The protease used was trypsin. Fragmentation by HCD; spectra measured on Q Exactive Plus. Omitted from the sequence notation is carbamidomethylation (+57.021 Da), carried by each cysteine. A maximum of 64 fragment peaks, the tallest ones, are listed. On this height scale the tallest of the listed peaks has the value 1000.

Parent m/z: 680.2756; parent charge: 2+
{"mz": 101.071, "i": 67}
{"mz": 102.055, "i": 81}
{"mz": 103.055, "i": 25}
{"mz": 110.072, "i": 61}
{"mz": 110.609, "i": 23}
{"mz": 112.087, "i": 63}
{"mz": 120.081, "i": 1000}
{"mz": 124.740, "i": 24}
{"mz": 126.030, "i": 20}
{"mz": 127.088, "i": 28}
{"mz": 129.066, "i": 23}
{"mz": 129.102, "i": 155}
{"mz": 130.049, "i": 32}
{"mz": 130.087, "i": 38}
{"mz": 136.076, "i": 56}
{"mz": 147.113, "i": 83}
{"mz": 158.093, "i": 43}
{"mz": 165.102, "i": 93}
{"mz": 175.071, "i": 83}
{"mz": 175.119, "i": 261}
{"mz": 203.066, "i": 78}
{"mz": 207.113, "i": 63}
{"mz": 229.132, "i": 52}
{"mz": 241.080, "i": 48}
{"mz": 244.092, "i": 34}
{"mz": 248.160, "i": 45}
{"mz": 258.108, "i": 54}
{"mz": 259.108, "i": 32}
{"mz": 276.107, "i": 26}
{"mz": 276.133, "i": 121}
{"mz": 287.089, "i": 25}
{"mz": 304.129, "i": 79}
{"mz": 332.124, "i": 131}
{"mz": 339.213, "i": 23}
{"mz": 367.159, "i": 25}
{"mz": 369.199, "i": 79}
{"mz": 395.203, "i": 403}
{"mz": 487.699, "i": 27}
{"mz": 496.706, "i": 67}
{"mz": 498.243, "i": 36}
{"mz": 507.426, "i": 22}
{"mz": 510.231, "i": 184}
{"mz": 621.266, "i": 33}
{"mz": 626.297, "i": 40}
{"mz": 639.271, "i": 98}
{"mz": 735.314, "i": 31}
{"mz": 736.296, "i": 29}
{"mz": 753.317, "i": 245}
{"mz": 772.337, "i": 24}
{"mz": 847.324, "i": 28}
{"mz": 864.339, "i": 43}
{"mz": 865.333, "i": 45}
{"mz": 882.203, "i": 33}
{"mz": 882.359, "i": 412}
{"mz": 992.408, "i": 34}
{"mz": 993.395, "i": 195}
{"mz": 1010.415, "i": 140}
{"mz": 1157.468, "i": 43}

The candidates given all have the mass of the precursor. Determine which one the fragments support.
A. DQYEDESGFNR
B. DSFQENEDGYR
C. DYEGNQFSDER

B, i.e. DSFQENEDGYR.

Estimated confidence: 0.99
Annotation:
101.071: imm. Q
102.055: imm. E
112.087: imm. R-NH3
120.081: imm. F
136.076: imm. Y
158.093: y1-NH3
175.071: a2
175.119: y1
203.066: b2
244.092: EN internal
258.108: QE internal
276.133: FQ internal
332.124: b3-H2O
395.203: y3
496.706: y8-H2O²⁺
510.231: y4
621.266: y5-H2O
639.271: y5
736.296: y6-NH3
753.317: y6
864.339: y7-H2O
865.333: y7-NH3
882.359: y7
992.408: y8-H2O
993.395: y8-NH3
1010.415: y8